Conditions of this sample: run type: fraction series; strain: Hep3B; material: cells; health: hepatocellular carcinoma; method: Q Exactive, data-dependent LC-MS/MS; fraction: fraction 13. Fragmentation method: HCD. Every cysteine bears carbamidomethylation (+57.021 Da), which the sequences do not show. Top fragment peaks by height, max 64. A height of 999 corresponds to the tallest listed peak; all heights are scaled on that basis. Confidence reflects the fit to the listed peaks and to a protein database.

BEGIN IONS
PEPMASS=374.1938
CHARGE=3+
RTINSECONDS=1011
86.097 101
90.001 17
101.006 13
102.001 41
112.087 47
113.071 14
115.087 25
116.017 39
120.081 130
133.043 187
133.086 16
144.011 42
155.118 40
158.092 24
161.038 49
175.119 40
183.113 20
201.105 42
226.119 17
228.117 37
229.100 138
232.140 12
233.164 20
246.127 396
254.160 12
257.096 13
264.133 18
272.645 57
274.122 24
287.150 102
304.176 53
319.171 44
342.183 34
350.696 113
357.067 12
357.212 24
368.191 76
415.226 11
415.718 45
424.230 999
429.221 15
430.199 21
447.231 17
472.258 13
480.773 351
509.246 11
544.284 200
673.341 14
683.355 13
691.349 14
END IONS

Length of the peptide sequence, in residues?
9 amino acid residues.

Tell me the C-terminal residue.
Arginine [R].

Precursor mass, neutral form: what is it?
With 1.00728 as the proton mass, (m/z − 1.00728) × 3 = 1119.560 Da.

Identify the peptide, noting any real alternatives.
CLFRPQSGR 0.99

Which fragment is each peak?
imm L/I = 86.10; imm R-NH3 = 112.09; imm F = 120.08; a1 = 133.04; y1-NH3 = 158.09; y1 = 175.12; PQ internal = 226.12; y2 = 232.14; a2 = 246.13; RP internal = 254.16; y5-NH3^2 = 264.13; y5^2 = 272.65; b2 = 274.12; FR internal = 304.18; y3 = 319.17; y6-NH3^2 = 342.18; y6^2 = 350.70; parent-H2O^3 = 368.19; y7-H2O^2 = 415.23; y7-NH3^2 = 415.72; y7^2 = 424.23; y4-H2O = 429.22; y4 = 447.23; y8-NH3^2 = 472.26; y8^2 = 480.77; y5 = 544.28; y6-NH3 = 683.36

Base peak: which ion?
The signal at m/z 424.230 is annotated y7^2: the last 7 residues (FRPQSGR), charge 2+.